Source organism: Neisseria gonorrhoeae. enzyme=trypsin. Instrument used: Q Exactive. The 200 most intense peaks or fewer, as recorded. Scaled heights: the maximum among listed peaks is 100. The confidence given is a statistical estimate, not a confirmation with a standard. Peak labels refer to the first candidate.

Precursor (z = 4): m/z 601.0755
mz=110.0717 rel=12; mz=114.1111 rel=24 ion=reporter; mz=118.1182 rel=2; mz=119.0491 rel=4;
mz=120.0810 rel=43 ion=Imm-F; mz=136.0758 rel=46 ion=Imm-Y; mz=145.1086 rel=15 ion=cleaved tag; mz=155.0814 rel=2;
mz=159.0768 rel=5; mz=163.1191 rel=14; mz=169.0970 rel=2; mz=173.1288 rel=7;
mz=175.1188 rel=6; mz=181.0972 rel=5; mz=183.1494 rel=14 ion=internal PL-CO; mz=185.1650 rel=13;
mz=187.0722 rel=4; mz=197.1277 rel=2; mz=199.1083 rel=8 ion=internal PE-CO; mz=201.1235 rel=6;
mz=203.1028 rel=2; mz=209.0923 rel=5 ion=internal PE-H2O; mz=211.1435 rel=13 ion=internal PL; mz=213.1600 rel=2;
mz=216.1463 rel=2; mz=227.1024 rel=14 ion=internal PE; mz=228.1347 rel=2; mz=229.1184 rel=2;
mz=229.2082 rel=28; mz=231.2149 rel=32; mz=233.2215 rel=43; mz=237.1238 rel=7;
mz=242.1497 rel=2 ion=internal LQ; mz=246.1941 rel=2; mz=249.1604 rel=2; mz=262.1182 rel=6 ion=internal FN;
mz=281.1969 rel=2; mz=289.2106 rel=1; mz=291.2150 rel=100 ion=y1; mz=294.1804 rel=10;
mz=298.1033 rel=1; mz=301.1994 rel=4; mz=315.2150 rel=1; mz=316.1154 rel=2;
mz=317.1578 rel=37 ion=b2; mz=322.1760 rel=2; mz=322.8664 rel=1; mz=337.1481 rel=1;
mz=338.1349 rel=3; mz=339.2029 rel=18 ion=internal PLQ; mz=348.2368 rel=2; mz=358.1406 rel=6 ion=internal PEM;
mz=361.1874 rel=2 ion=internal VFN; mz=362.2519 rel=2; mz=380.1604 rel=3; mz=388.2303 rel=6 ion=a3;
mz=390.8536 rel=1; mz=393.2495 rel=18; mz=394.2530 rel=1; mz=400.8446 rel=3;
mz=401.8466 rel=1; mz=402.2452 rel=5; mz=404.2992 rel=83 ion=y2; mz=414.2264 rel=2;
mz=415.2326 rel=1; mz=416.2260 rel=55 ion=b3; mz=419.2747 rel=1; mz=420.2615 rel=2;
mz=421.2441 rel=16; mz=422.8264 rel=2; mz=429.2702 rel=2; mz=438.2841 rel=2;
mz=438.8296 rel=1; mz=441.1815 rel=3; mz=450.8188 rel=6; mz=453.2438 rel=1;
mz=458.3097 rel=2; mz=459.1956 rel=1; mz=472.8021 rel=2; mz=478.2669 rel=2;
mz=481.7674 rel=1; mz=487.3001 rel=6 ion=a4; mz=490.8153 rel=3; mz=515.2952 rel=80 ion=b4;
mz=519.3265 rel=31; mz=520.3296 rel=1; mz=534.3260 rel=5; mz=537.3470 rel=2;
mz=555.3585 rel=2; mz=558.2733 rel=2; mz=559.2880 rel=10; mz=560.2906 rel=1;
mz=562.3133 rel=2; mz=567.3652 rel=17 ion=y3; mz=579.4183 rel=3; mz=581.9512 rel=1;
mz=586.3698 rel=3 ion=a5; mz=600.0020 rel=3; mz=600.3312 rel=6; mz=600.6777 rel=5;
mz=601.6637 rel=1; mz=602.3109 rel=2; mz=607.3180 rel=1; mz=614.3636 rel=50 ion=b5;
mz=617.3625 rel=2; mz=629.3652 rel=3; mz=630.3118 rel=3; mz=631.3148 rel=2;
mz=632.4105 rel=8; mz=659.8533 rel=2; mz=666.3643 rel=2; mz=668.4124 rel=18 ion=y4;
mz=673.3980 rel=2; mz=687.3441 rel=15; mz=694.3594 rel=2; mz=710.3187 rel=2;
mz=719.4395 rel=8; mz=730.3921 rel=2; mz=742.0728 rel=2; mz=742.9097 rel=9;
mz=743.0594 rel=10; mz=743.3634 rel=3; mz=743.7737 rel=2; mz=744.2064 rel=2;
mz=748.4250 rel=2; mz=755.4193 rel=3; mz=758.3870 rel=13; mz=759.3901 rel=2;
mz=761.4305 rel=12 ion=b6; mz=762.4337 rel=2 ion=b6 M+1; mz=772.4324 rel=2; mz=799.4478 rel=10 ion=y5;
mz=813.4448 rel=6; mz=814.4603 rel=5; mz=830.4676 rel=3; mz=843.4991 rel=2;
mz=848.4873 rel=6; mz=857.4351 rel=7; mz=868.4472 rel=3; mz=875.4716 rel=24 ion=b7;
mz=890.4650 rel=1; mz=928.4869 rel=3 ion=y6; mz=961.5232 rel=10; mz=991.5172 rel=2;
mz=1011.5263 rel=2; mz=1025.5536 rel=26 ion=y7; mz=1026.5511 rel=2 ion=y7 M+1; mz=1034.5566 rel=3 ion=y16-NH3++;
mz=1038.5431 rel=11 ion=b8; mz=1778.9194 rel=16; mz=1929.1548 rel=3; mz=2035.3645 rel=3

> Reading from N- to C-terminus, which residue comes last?
It is lysine (K).

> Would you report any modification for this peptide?
Yes. To be listed: an iTRAQ 4-plex tag on the N-terminus and an iTRAQ 4-plex tag on K18.

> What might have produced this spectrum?
1. (+144.10)-GDVVVFNYPLQPEMTYIK(+144.10) (confidence 99%)

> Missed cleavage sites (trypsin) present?
The peptide contains none.

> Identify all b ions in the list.
b2, b3, b4, b5, b6, b7 and b8.